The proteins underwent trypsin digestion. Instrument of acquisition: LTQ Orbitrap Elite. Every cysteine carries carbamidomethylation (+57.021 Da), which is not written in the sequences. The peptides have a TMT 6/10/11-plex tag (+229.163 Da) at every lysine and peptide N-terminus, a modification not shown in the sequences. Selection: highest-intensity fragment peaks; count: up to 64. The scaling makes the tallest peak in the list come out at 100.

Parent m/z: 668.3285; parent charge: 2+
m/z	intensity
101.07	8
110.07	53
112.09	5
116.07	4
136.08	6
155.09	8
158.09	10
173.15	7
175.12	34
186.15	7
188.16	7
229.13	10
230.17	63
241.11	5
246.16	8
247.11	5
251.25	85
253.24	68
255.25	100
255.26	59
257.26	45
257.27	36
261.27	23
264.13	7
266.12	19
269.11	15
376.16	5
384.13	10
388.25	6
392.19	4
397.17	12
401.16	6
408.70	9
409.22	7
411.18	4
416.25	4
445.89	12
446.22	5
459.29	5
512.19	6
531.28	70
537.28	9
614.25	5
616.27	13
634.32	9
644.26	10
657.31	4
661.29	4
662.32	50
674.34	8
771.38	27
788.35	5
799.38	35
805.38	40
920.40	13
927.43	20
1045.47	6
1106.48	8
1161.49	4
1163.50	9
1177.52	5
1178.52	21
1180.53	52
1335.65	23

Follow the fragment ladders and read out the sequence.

The uncharged mass of the precursor at m/z 668.3285 (2+) is 1334.642 Da.

y-ion series, C-terminus onward, starting at 19.018 (water plus a proton):
y1 175.12: +156.10 = R
y2 246.16: +71.04 = A
y3 409.22: +163.06 = Y
y4 537.28: +128.06 = Q
y5 674.34: +137.06 = H
y6 805.38: +131.04 = M
y7 920.40: +115.02 = D
Taking the last y ion from MH+ leaves 415.25 = W with the terminal +229.16

Beginning at a proton (1.007), read the b ions from the N-terminus:
b1 416.25: +415.24 = W with the terminal +229.16
b2 531.28: +115.03 = D
b3 662.32: +131.04 = M
b4 799.38: +137.06 = H
b5 927.43: +128.05 = Q
Going from the last b ion to the whole peptide (MH+ minus water): 390.21 = residues left unassigned

Peptide match WDMHQYAR; calc. mass 1334.639 Da.

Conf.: 0.99
Fragment matches:
| m/z | ion |
|---|---|
| 101.07 | Imm-Q |
| 110.07 | Imm-H |
| 112.09 | Imm-R-17 |
| 136.08 | Imm-Y |
| 158.09 | y1-17 |
| 175.12 | y1 |
| 229.13 | y2-17 |
| 230.17 | tag ion |
| 246.16 | y2 |
| 384.13 | internal-DMH |
| 388.25 | a1 |
| 392.19 | y3-17 |
| 397.17 | internal-MHQ |
| 409.22 | y3 |
| 416.25 | b1 |
| 512.19 | internal-DMHQ |
| 531.28 | b2 |
| 537.28 | y4 |
| 634.32 | a3 |
| 657.31 | y5-17 |
| 662.32 | b3 |
| 674.34 | y5 |
| 771.38 | a4 |
| 788.35 | y6-17 |
| 799.38 | b4 |
| 805.38 | y6 |
| 920.40 | y7 |
| 927.43 | b5 |
| 1335.65 | p |